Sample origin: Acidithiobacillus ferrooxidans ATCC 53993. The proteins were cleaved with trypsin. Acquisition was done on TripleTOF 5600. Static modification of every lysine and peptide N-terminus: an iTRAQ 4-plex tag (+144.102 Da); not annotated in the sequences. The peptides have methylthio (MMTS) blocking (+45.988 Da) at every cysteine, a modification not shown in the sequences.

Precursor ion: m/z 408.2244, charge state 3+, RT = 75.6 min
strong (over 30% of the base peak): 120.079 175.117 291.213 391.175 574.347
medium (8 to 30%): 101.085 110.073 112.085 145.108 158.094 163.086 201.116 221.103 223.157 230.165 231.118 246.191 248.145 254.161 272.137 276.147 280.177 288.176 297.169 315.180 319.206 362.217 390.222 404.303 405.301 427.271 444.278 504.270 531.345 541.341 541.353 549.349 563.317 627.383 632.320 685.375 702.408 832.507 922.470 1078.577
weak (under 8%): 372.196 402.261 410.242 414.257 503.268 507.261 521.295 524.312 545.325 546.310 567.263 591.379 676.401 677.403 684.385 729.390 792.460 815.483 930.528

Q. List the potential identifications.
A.
#1 MDIQFIRR [very likely, 90%]

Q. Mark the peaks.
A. [(112.085, "imm. R-NH3"), (120.079, "imm. F"), (145.108, "tag ion"), (158.094, "y1-NH3"), (175.117, "y1"), (276.147, "b1"), (391.175, "b2"), (427.271, "y3-NH3"), (504.270, "b3"), (574.347, "y4-NH3"), (591.379, "y4"), (632.320, "b4"), (702.408, "y5-NH3"), (815.483, "y6-NH3"), (832.507, "y6"), (930.528, "y7-NH3")]